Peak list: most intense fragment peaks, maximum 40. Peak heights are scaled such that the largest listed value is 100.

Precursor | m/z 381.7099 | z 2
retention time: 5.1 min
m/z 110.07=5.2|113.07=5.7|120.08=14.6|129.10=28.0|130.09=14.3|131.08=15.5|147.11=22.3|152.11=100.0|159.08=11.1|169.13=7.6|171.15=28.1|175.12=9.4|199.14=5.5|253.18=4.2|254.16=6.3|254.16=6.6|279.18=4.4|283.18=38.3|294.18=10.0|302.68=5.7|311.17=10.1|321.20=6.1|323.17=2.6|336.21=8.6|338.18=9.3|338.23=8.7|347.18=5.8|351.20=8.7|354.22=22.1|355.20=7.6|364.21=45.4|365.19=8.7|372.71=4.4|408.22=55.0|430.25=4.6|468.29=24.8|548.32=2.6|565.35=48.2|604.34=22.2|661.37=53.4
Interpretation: TGK[+68.0262]GGFK (99%)
Formula: C35H55N9O10 | Precursor error: -2.5 ppm | Share of listed intensity explained: 40% | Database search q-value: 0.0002 | Protein: Large ribosomal subunit protein bL35 (rpmI, P0A7Q2) | Position in protein: 17-23 | Organism: Escherichia coli | Precursor neutral mass: 761.405 Da | Order taken from the database: none
Identified fragments:
408.22: y4
661.37: y6
129.10: y1-18
147.11: y1
604.34: y5
131.08: a2
120.08: imm F
130.09: y1-17
159.08: b2
311.17: internal-GK[+68.0262]G
294.18: y2
351.20: y3
355.20: b3
302.68: y5^2
372.71: p-18^2

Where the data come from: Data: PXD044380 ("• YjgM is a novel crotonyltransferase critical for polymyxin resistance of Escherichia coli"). Species of origin: Escherichia coli. Sample conditions: material: whole-cell protein; genotype: wild type; extract: crotonyl-lysine peptide enrichment. The protease here was trypsin. Which instrument and fragmentation? Q Exactive and HCD.